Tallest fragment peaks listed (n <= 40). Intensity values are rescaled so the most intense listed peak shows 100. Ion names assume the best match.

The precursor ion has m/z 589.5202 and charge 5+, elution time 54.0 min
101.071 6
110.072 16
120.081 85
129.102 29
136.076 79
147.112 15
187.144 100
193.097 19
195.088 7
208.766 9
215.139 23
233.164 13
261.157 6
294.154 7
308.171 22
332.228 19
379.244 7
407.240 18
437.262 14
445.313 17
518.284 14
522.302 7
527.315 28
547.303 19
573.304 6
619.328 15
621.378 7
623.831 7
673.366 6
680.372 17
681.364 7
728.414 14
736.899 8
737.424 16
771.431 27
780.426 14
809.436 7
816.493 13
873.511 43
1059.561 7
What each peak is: 101.071 -> immonium Q; 110.072 -> immonium H; 120.081 -> immonium F; 129.102 -> y1-H2O; 136.076 -> immonium Y; 147.112 -> y1; 187.144 -> a2; 195.088 -> GH internal; 215.139 -> b2; 294.154 -> GHV internal; 308.171 -> IGH internal; 332.228 -> y3; 407.240 -> IGHV internal; 437.262 -> y9++; 445.313 -> y4; 522.302 -> b5; 547.303 -> y11++; 619.328 -> y13++; 621.378 -> b6; 623.831 -> b11++; 680.372 -> b12++; 771.431 -> b14-H2O++; 780.426 -> b14++; 816.493 -> y8; 873.511 -> y9
Peptide: TLIGHVPDQREIISFGSGYGGNSLLGKK
Chance of being right: 90%
Elemental formula: C131H211N37O40
Precursor error: +1.1 ppm
Bond coverage: 13 of 27
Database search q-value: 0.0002
Protein: Phosphoenolpyruvate carboxykinase [GTP], mitochondrial (PCK2, Q16822)
Residues: 235-262
Species: Homo sapiens
Precursor neutral mass: 2942.565 Da
Residues the ladder does not order: T1-L2, I3-H5, P7-E11, I13-S14, G16-S17, G18-Y19, G21-L24, G26-K27

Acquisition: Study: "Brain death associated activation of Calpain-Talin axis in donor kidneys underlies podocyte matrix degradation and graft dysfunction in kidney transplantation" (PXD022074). Sample from Homo sapiens. Recorded for this sample: run type: fraction series; material: kidney cortex biopsy, pooled; fraction: gel slice 11. Protein digestion was performed with trypsin. Instrument: Q Exactive HF.